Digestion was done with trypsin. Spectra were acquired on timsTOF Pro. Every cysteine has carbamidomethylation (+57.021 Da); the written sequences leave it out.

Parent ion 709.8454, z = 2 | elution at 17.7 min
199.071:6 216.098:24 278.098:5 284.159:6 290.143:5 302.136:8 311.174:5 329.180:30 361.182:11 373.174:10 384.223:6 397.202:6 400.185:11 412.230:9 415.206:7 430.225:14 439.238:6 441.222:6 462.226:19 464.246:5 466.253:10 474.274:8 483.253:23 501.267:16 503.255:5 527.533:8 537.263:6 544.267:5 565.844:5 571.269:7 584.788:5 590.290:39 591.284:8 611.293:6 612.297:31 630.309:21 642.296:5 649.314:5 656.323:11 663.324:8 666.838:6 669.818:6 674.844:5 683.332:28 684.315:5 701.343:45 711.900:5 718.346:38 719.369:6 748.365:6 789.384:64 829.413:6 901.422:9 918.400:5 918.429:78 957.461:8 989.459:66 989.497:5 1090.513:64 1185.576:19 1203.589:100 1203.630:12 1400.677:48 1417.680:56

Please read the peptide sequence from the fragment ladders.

Converting the precursor at m/z 709.8454 (2+) to neutral mass gives 1417.676 Da.

y ladder, read from the C-terminal end, beginning with water plus a proton (19.018):
y2 290.143: +271.125 = tentatively D + R, order unknown
y3 361.182: +71.039 = A
y4 462.226: +101.044 = T
y5 590.290: +128.064 = Q
y6 718.346: +128.056 = Q
y7 789.384: +71.038 = A
y8 918.429: +129.045 = E
y9 989.459: +71.030 = A
y10 1090.513: +101.054 = T
y11 1203.589: +113.076 = L/I
The whole peptide (MH+) lies 215.09 above the last y ion, matching tentatively N + T, or Q + S, order unknown

b series, read from the N-terminus, starting from a proton (1.007):
b2 216.098: +215.091 = tentatively N + T, or Q + S, order unknown
b3 329.180: +113.082 = L/I
b4 430.225: +101.045 = T
b5 501.267: +71.042 = A
b6 630.309: +129.042 = E
b7 701.343: +71.034 = A
b8 829.413: +128.070 = Q
b9 957.461: +128.048 = Q

From these steps alone: <gap 215.091>LTAEAQQTA<gap 271.125>. Mass does not tell L from I, so L stands for either.

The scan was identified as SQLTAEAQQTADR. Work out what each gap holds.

- SQ: calculated 215.091, observed 215.091
- DR: calculated 271.128, observed 271.125
Whole peptide: calculated 1417.680 Da, measured 1417.676.

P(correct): 0.99
Peak labels: 1203.589 -> y11; 918.429 -> y8; 989.459 -> y9; 789.384 -> y7; 1090.513 -> y10; 701.343 -> b7; 590.290 -> y5; 718.346 -> y6; 612.297 -> b6-H2O; 329.180 -> b3; 683.332 -> b7-H2O; 216.098 -> b2; 483.253 -> b5-H2O; 630.309 -> b6; 1185.576 -> y11-H2O; 462.226 -> y4; 501.267 -> b5; 430.225 -> b4; 361.182 -> y3; 957.461 -> b9; 302.136 -> TAE internal; 199.071 -> b2-NH3; 829.413 -> b8; 290.143 -> y2; 311.174 -> b3-H2O; 684.315 -> b7-NH3